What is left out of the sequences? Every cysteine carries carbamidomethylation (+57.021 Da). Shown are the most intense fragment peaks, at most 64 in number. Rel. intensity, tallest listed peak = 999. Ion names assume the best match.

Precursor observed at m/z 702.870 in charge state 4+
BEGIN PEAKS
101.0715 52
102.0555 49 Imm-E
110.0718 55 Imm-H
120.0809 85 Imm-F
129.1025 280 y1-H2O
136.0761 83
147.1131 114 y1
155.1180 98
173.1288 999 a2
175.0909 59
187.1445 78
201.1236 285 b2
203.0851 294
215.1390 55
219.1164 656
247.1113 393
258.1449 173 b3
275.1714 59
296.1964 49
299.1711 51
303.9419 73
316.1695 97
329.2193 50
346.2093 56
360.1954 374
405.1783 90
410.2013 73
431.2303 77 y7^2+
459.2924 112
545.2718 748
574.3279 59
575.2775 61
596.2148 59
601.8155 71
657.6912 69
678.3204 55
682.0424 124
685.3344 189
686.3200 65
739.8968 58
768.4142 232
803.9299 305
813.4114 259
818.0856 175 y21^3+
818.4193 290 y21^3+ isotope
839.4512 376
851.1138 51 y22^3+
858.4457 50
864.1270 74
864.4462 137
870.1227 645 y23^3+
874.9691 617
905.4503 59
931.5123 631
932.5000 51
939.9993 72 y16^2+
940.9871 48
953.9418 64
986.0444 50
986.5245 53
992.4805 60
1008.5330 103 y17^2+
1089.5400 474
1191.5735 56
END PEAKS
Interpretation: SLGVSTTFHSLPNLNHELNKTELEK
Confidence in the match: very likely, 90%
Other possibilities: -
Modifications: none
Intensity explained: 30%
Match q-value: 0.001
Protein: Lysophospholipase-like protein 1 (Lyplal1, Q3UFF7)
Position in protein: 197-221
Protein's organism: Mus musculus

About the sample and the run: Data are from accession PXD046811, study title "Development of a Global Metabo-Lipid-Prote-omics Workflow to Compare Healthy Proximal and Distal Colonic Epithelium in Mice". The sample material stems from Mus musculus. Sample conditions: genotype: wild type; health: healthy. Protease: trypsin. MS/MS on Q Exactive HF-X, fragmentation by HCD.